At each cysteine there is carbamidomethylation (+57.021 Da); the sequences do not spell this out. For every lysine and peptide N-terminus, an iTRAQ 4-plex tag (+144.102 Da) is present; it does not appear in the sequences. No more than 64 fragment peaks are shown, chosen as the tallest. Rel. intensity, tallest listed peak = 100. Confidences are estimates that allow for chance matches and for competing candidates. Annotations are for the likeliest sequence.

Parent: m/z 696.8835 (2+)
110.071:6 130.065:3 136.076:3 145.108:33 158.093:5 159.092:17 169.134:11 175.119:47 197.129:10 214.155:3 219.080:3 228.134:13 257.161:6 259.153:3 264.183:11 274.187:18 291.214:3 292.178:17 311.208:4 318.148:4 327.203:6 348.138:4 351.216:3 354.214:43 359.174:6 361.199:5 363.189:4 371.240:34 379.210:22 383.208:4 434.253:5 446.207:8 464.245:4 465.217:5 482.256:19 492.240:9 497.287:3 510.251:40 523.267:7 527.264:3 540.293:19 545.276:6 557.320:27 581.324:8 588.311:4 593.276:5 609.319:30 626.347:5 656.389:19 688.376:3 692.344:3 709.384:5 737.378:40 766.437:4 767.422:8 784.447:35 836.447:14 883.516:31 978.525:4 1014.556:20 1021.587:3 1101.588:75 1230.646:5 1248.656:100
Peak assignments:
y1 175.119
y2 274.187
y3 371.240
y4 557.320
y5 656.389
y6 784.447
y7 883.516
y8 1014.556
y9 1101.588
b1 292.178
b2 379.210
b3 510.251
b4 609.319
b5 737.378
b6 836.447
y1-NH3 158.093
y2-NH3 257.161
y3-NH3 354.214
y4-NH3 540.293
y6-NH3 767.422
b2-H2O 361.199
b3-H2O 492.240
a1 264.183
a2 351.216
a3 482.256
a4 581.324
a5 709.384
prec-NH3 2+ 688.376
internal PV-CO 169.134
internal PV 197.129
internal SM 219.080
internal VQ 228.134
internal SMV 318.148
internal VQV 327.203
internal MVQ 359.174
internal VWP 383.208
internal SMVQ 446.207
immonium W 159.092
intact tag 145.108
Top candidate: FSMVQVWPVR (confident, 99%)
PTMs: only the fixed ones; Formula: C63[13C]3H101N16[15N]O14S; Calculated monoisotopic mass: 1391.7506 Da; Precursor error: +1.4 ppm; Share of listed intensity explained: 78%; Cleavages seen: 9 of 9; Organism: Mus musculus; Order not fixed by the main ion series: none

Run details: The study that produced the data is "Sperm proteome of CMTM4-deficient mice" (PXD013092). Species: Mus musculus. Sample conditions: material: sperm; itraq mix: Cmtm4 knockout and wild type. Digestion: trypsin. The experiment used Q Exactive as its mass spectrometer.